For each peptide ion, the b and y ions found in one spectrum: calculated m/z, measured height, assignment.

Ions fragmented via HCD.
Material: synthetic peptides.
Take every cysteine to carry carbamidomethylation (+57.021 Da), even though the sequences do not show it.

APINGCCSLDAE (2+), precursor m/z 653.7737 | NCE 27
148.06[100][y1+] 219.10[51][y2+] 282.18[10][b3+] 334.12[8][y3+]
773.31[12][b7+] 860.34[38][b8+] 973.42[15][b9+] 1088.45[62][b10+]
1159.49[16][b11+]

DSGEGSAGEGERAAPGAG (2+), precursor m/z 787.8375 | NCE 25
147.08[1][y2+] 203.07[1][b2+] 204.10[1][y3+] 260.09[1][b3+]
301.15[100][y4+] 372.19[5][y5+] 389.13[5][b4+] 443.22[1][y6+]
446.15[2][b5+] 533.18[4][b6+] 566.73[1][b12++] 593.78[2][y14++]
599.33[3][y7+] 602.25[2][b13++] 604.22[5][b7+] 637.77[7][b14++]
658.30[2][y15++] 661.24[2][b8+] 686.29[3][b15++] 686.81[6][y16++]
714.80[5][b16++] 728.37[1][y8+] 730.32[1][y17++] 750.32[18][b17++]
785.39[12][y9+] 790.28[3][b9+] 847.31[1][b10+] 914.43[3][y10+]
971.45[18][y11+] 976.35[1][b11+] 1042.49[9][y12+] 1129.52[4][y13+]
1132.45[2][b12+] 1186.54[8][y14+] 1203.49[3][b13+] 1274.52[50][b14+]
1372.61[1][y16+]

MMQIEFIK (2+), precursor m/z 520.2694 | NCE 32
147.11[27][y1+] 260.20[20][y2+] 263.09[28][b2+] 389.23[2][y6++]
391.15[18][b3+] 407.27[30][y3+] 454.75[9][y7++] 504.23[1][b4+]
536.31[34][y4+] 633.27[2][b5+] 649.39[59][y5+] 777.45[100][y6+]
780.34[1][b6+] 893.43[1][b7+] 908.49[67][y7+]

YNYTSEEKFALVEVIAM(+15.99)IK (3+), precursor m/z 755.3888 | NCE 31
147.11[9][y1+] 260.20[10][y2+] 278.11[100][b2+] 296.18[5][y5++]
345.71[2][y6++] 407.23[21][y3+] 441.18[16][b3+] 459.77[3][y8++]
478.27[51][y4+] 516.31[1][y9++] 542.22[7][b4+] 581.76[1][b9++]
591.35[58][y5+] 617.27[5][b10++] 673.82[6][b11++] 689.41[7][y12++]
690.42[58][y6+] 723.35[3][b12++] 753.93[4][y13++] 758.30[3][b6+]
787.87[6][b13++] 818.45[3][y14++] 819.46[79][y7+] 861.97[18][y15++]
887.34[5][b7+] 912.49[27][y16++] 918.53[37][y8+] 994.03[33][y17++]
1015.44[4][b8+] 1031.62[15][y9+] 1051.05[9][y18++] 1102.65[11][y10+]
1162.51[4][b9+] 1233.54[17][b10+] 1249.72[10][y11+] 1346.63[15][b11+]
1377.82[1][y12+] 1445.69[1][b12+]

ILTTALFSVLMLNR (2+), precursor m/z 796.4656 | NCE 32
175.12[81][y1+] 227.18[35][b2+] 289.16[8][y2+] 328.22[13][b3+]
402.25[11][y3+] 500.31[14][b5+] 533.29[19][y4+] 646.37[28][y5+]
745.44[16][y6+] 832.47[62][y7+] 979.54[100][y8+] 1092.62[62][y9+]
1163.66[30][y10+] 1264.71[25][y11+] 1365.76[36][y12+]

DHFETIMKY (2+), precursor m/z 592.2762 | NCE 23
182.08[34][y1+] 253.09[94][b2+] 310.18[55][y2+] 400.16[26][b3+]
441.22[20][y3+] 501.74[11][b8++] 529.20[16][b4+] 534.76[29][y8++]
554.30[3][y4+] 630.25[26][b5+] 655.35[13][y5+] 743.34[64][b6+]
784.39[23][y6+] 874.38[100][b7+] 931.46[82][y7+] 1002.47[17][b8+]